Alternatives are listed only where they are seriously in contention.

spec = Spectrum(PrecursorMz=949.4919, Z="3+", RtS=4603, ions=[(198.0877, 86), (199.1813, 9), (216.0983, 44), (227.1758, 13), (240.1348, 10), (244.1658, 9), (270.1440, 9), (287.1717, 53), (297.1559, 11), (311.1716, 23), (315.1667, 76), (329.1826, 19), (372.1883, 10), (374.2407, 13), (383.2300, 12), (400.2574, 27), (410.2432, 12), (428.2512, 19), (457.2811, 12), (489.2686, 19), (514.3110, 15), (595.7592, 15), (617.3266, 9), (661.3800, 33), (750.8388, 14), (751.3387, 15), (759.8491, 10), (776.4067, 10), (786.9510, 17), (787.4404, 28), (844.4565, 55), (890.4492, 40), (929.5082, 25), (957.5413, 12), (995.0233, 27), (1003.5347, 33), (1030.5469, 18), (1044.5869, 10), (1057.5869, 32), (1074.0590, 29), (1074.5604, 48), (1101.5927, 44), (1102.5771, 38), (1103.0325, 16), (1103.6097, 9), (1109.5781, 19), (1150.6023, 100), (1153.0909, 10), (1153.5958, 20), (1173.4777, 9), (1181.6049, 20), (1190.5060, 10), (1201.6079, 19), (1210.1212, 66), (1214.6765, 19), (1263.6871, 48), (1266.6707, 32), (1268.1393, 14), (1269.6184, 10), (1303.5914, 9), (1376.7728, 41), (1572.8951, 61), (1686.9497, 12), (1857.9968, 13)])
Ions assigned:
ion	m/z
y2 +PK	244.17
y5 +GGR	514.31
y6 +F	661.38
y7 +D	776.41
y8 +N	890.45
y9 +I	1003.53
y10 +F	1150.60
y11 +I	1263.69
y12 +L	1376.77
y14 +PV	1572.90
y14^2	786.95
y15 +N	1686.95
y17 +GN	1858.00
y17^2	929.51
y18^2 +M	995.02
y19^2 +A	1030.55
y20^2 +S	1074.06
y21^2 +A	1109.58
y22^2 +S	1153.09
y23^2 +G	1181.60
y24^2 +G	1210.12
b3 +GSA	216.10
b4 +V	315.17
b5 +L	428.25
y24-NH3^2	1201.61
b3-H2O	198.09
b4-H2O	297.16
b5-H2O	410.24
a4	287.17
a5	400.26
int LI-CO	199.18
int LI	227.18
int NPV	311.17
int LIF	374.24
y14^2 isotope	787.44
y20^2 isotope	1074.56
y22^2 isotope	1153.60
Call: GSAVLGGSASAMGNNPVLIFINDFGGRPK (prob. 99%)
Monoisotopic mass: 2845.4545 Da | Error: -0.2 ppm | Explained intensity: 71% | Bonds covered: 21 of 28 | Organism: Photorhabdus laumondii

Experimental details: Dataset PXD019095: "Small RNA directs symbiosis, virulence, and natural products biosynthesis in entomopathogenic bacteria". Sample from Photorhabdus laumondii. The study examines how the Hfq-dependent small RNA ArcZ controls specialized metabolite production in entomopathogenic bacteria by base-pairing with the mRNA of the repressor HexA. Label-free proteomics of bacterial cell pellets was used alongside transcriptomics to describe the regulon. The sample was digested using trypsin. MS used: Q Exactive.